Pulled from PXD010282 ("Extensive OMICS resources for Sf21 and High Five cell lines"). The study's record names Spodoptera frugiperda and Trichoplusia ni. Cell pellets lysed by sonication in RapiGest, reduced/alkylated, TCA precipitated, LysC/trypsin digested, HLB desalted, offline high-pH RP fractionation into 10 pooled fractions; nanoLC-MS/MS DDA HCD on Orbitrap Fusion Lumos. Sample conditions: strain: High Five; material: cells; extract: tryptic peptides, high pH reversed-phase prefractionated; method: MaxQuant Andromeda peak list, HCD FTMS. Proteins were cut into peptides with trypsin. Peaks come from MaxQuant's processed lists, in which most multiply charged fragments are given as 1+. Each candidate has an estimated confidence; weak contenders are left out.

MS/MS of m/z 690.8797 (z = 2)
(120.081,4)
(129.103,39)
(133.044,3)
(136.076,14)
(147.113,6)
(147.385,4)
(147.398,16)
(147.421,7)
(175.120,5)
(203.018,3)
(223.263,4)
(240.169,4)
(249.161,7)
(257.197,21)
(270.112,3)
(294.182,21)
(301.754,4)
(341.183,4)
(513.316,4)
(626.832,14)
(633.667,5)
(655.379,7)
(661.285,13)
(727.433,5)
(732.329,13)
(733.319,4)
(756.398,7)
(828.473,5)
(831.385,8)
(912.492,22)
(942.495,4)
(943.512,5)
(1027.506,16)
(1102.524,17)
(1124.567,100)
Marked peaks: y1 = 147.113, y2 = 294.182, y6 = 756.398, y8 = 912.492, y9 = 1027.506, y10 = 1124.567, y11++ = 626.832, b2 = 257.197, y1-H2O = 129.103, b2-NH3 = 240.169, internal-KPN(+0.98) = 341.183, internal-PN(+0.98)GVYE = 661.285, F immonium = 120.081, Y immonium = 136.076
Candidate: KKPN(+0.98)GVYEAVFK, high
Elemental formula: C65H101N15O18 | Theoretical neutral mass: 1379.7449 Da | Backbone bonds with an ion: 7 of 11 | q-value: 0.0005 | Protein: Dolichyl-diphosphooligosaccharide--protein glycosyltransferase 48 kDa subunit (LOC113504454, A0A7E5WQV8) | Taxon: Trichoplusia ni | Measured neutral mass: 1379.745 Da | Residues the ladder does not order: G5-V6, Y7-V10